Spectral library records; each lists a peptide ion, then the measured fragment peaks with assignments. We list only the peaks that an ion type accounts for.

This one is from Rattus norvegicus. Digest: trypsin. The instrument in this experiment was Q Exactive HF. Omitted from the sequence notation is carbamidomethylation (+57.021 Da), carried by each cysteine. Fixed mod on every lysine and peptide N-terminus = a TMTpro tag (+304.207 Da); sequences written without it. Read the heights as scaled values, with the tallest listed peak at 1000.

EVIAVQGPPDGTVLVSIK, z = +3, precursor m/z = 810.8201
1001.59,1000 (b7)
717.45,879 (b4)
816.51,798 (b5)
944.57,798 (b6)
651.44,760 (y3)
451.32,551 (y1)
750.50,447 (y4)
646.41,420 (b3)
863.59,371 (y5)
1429.86,322 (y11)
564.40,260 (y2)
533.32,226 (b2)
367.16,135 (int(GPPD))
434.26,121 (b1)
310.14,101 (int(PPD))
962.66,97 (y6)
468.21,88 (int(PPDGT))
1332.80,88 (y10)
1411.85,69 (y11-H2O)
916.58,63 (a6)
984.57,59 (b7-NH3)
788.52,54 (a5)
1120.72,51 (y8)
567.28,49 (int(PPDGTV))
155.08,48 (int(GP))
1450.78,45 (b12-H2O)
186.09,37 (int(QG))
Probability: 0.99

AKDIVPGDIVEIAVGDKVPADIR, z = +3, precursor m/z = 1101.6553
3302.95,1000 (parent)
1135.73,350 (b5)
288.20,335 (y2)
1746.03,246 (b11)
1404.83,202 (b8)
923.58,134 (b3)
1274.74,130 (y9)
1036.66,124 (b4)
3015.75,109 (b21)
1517.92,108 (b9)
1616.99,102 (b10)
2168.22,96 (y18)
1444.84,95 (y11)
571.32,91 (y5)
1373.81,78 (y10)
1859.11,75 (b12)
2732.64,67 (b18)
1930.15,66 (b13)
1557.93,62 (y12)
1686.97,46 (y13)
1899.12,46 (y15)
2633.57,44 (b17)
175.12,39 (y1)
1107.74,33 (a5)
1217.72,29 (y8)
1786.04,27 (y14)
808.55,26 (b2)
670.39,24 (y6)
2998.74,23 (b21-NH3)
305.21,21 (whole tag)
376.25,20 (b1)
Probability: 0.99

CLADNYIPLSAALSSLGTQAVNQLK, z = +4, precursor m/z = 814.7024
1041.50,1000 (b6)
878.43,686 (b5)
1154.58,668 (b7)
451.32,439 (y1)
136.08,390 (immonium Y)
806.51,362 (y4)
564.40,291 (y2)
764.39,242 (b4)
649.37,212 (b3)
1013.50,157 (a6)
578.33,146 (b2)
905.57,134 (y5)
440.25,132 (int(PLSAA))
976.61,122 (y6)
692.46,120 (y3)
1262.74,118 (y9)
183.15,88 (int(IP-CO))
465.24,83 (b1)
553.33,83 (int(PLSAAL))
298.18,81 (int(PLS))
280.17,71 (int(PLS-H2O))
211.14,65 (int(IP))
789.48,64 (y4-NH3)
1126.59,55 (a7)
369.21,52 (int(PLSA))
1245.72,48 (y9-NH3)
1549.89,47 (y12)
1104.67,47 (y7)
675.44,43 (y3-NH3)
1462.85,38 (y11)
1375.83,37 (y10)
230.11,36 (int(TQ))
Probability: 0.99

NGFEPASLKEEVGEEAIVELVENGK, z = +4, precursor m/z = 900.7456
2296.19,1000 (b16)
1910.05,769 (b12)
1810.98,648 (b11)
1552.90,479 (b9)
752.39,381 (b4)
2409.28,370 (b17)
2225.16,356 (b15)
751.43,322 (y4)
622.38,297 (y3)
1681.94,290 (b10)
508.34,265 (y2)
2096.12,233 (b14)
2637.39,201 (b19)
1967.07,198 (b13)
850.50,187 (y5)
451.32,126 (y1)
920.48,113 (b6)
2508.35,112 (b18)
734.40,111 (y4-NH3)
2278.18,105 (b16-H2O)
229.12,72 (int(EV))
623.35,66 (b3)
1102.58,63 (b8-H2O)
1007.51,61 (b7)
963.58,60 (y6)
833.47,60 (y5-NH3)
989.50,55 (b7-H2O)
1092.62,52 (y7)
733.42,47 (y4-H2O)
1882.06,46 (a12)
187.07,44 (int(GE))
120.08,43 (immonium F)
Probability: 0.99